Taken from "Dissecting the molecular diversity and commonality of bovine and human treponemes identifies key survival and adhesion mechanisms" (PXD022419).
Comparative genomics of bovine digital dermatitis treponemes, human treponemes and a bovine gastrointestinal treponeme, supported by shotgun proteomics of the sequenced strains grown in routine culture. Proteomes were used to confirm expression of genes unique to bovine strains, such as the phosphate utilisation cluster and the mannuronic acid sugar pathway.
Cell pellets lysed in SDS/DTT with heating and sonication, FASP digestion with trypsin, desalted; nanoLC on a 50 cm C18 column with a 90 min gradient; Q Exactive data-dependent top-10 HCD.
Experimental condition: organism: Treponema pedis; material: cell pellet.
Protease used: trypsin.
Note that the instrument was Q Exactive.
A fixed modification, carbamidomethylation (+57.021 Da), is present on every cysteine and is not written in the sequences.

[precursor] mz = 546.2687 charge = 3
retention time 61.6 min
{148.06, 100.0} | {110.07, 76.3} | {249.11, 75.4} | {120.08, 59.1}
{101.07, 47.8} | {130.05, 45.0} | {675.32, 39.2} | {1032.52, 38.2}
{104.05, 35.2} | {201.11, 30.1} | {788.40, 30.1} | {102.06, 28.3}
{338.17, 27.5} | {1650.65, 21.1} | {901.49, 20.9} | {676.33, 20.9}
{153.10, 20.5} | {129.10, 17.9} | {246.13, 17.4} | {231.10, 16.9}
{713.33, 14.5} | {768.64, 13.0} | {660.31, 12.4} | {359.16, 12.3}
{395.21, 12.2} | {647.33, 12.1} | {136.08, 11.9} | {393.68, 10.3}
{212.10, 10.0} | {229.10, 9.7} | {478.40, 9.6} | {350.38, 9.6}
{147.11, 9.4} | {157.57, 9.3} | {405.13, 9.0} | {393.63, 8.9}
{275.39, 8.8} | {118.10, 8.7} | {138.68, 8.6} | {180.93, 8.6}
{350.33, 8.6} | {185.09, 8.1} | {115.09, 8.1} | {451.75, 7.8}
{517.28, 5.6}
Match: KDFFHIIMPMQTE
Conf.: 99%
Mods: none; Molecular formula: C75H113N17O20S2; Monoisotopic mass: 1635.7789 Da; Mass error: +3.3 ppm; Matched intensity: 69%; Bond coverage: 6 of 12; Protein: Beta sliding clamp (dnaN, S5ZL25)
Assignments:
{148.06, 100.0} <y_1> | {110.07, 76.3} <immonium H> | {249.11, 75.4} <y_2> | {120.08, 59.1} <immonium F>
{101.07, 47.8} <immonium Q> | {130.05, 45.0} <y_1-H2O> | {675.32, 39.2} <b_5> | {1032.52, 38.2} <b_8>
{104.05, 35.2} <immonium M> | {201.11, 30.1} <internal-MP-CO> | {788.40, 30.1} <b_6> | {102.06, 28.3} <immonium E>
{338.17, 27.5} <b_5²⁺> | {1650.65, 21.1} <unknown> | {901.49, 20.9} <b_7> | {676.33, 20.9} <unknown>
{153.10, 20.5} <unknown> | {129.10, 17.9} <unknown> | {246.13, 17.4} <unknown> | {231.10, 16.9} <y_2-H2O>
{713.33, 14.5} <unknown> | {768.64, 13.0} <unknown> | {660.31, 12.4} <unknown> | {359.16, 12.3} <y_3-H2O>
{395.21, 12.2} <unknown> | {647.33, 12.1} <a_5> | {136.08, 11.9} <unknown> | {393.68, 10.3} <unknown>
{212.10, 10.0} <unknown> | {229.10, 9.7} <internal-MP> | {478.40, 9.6} <unknown> | {350.38, 9.6} <unknown>
{147.11, 9.4} <unknown> | {157.57, 9.3} <unknown> | {405.13, 9.0} <unknown> | {393.63, 8.9} <unknown>
{275.39, 8.8} <unknown> | {118.10, 8.7} <unknown> | {138.68, 8.6} <unknown> | {180.93, 8.6} <unknown>
{350.33, 8.6} <unknown> | {185.09, 8.1} <unknown> | {115.09, 8.1} <unknown> | {451.75, 7.8} <unknown>
{517.28, 5.6} <unknown>